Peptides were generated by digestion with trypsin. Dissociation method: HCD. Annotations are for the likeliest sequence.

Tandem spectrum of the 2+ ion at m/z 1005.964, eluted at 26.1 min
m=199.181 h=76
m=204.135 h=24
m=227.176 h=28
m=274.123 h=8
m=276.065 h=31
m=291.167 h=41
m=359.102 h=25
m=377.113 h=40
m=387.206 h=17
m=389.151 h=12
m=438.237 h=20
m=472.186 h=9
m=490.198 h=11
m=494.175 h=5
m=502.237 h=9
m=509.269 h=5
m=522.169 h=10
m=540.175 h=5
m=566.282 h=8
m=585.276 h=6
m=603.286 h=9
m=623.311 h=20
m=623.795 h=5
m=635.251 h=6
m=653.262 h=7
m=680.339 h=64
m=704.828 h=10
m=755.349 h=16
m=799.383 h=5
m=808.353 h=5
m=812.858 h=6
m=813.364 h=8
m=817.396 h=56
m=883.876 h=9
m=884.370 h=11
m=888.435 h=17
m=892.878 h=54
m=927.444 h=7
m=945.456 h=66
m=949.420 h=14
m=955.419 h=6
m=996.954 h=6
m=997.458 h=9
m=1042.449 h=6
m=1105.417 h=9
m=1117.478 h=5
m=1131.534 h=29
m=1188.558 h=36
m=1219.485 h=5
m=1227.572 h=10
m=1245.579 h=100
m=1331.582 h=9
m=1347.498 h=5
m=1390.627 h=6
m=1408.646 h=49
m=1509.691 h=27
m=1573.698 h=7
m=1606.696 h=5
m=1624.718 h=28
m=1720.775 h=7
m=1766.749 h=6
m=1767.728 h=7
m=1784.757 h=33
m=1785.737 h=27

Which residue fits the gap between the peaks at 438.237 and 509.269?
A difference of 71.032 is observed; it matches alanine (A), residue mass 71.037.

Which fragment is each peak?
204.135 -> y2, 291.167 -> y3, 438.237 -> y4, 509.269 -> y5, 623.311 -> y7, 680.339 -> y8, 817.396 -> y9, 888.435 -> y10, 945.456 -> y11, 1131.534 -> y12, 1188.558 -> y13, 1245.579 -> y14, 1408.646 -> y15, 704.828 -> y15^2, 1509.691 -> y16, 755.349 -> y16^2, 1624.718 -> y17, 812.858 -> y17^2, 1784.757 -> y18, 892.878 -> y18^2, 949.420 -> y19^2, 227.176 -> b2, 387.206 -> b3, 502.237 -> b4, 603.286 -> b5, 1331.582 -> b12, 1573.698 -> b16, 799.383 -> y9-18, 927.444 -> y11-18, 1227.572 -> y14-18, 1390.627 -> y15-18, 1606.696 -> y17-18, 1766.749 -> y18-18, 1767.728 -> y18-17, 883.876 -> y18-18^2, 884.370 -> y18-17^2, 585.276 -> b5-18, 199.181 -> a2, 996.954 -> p-18^2, 997.458 -> p-17^2, 274.123 -> internal-IC[Carbamidomethyl], 276.065 -> internal-C[Carbamidomethyl]D, 359.102 -> internal-C[Carbamidomethyl]DT-18, 377.113 -> internal-C[Carbamidomethyl]DT, 389.151 -> internal-IC[Carbamidomethyl]D, 490.198 -> internal-IC[Carbamidomethyl]DT, 540.175 -> internal-C[Carbamidomethyl]DTY, 813.364 -> y17^2 13C

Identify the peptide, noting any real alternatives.
  IIC[Carbamidomethyl]DTYGGWGAHGGGAFSGK: 0.99

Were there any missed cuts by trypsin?
Missed sites: 0.

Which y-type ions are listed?
y2, y3, y4, y5, y7, y8, y9, y10, y11, y12, y13, y14, y15, y16, y17, y18 and y19.

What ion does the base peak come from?
The identity of the m/z 1245.579 peak is y14: the last 14 residues (GGWGAHGGGAFSGK), charge 1+.

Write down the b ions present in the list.
b2, b3, b4, b5, b12 and b16.